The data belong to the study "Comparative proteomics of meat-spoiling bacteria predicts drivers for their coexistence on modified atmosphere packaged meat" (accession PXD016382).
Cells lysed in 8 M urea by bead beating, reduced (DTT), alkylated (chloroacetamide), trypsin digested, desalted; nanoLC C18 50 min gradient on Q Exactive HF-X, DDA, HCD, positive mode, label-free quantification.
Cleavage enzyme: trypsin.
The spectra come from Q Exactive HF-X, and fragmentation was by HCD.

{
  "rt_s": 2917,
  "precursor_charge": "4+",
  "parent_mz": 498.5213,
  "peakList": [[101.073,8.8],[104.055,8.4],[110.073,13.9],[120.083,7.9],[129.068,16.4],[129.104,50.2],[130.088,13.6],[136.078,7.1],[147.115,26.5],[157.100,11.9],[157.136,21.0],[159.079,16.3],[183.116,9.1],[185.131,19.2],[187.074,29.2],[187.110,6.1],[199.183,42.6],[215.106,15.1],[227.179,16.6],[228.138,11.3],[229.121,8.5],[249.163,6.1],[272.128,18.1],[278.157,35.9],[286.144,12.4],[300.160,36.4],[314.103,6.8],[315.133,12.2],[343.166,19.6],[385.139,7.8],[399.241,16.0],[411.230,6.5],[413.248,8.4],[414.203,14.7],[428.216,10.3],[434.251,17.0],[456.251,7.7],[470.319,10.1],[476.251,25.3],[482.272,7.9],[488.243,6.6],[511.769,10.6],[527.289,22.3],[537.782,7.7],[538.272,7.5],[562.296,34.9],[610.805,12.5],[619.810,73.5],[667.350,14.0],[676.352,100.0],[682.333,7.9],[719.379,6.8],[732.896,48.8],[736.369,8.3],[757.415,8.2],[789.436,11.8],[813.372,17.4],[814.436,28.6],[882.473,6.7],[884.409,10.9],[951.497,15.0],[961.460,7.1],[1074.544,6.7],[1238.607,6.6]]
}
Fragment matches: 676.352: y13^2; 619.810: y12^2; 129.104: y1-18; 732.896: y14^2; 199.183: internal-LI-28; 300.160: internal-DAL; 278.157: y2; 562.296: y11^2; 187.074: internal-DA; 814.436: y8; 147.115: y1; 476.251: y9^2; 527.289: b6; 157.136: internal-AL-28; 343.166: b4; 185.131: internal-AL; 272.128: internal-GVD; 434.251: y4; 227.179: internal-LI; 129.068: b2; 159.079: internal-DA-28; 215.106: internal-VD; 951.497: y9; 414.203: b5; 667.350: y13-18^2; 110.073: H immonium; 130.088: y1-17; 610.805: y12-18^2; 286.144: internal-VDA; 157.100: internal-GV; 789.436: y15^2; 228.138: b3; 511.769: y10^2; 101.073: a2; 229.121: internal-ID; 104.055: M immonium; 413.248: internal-DALI; 757.415: y7; 882.473: y17^2; 1238.607: y12; 187.110: internal-SV
Putative peptide: AGVDALIIDTAHGHSVGVMK
Confidence: firm
Chemical formula: C86H143N25O27S
Error: +12.8 ppm
Matched intensity: 82%
Taxon: Brochothrix thermosphacta
Neutral mass: 1990.056 Da
Residues the ladder does not order: A1-G2, H14-V16, G17-V18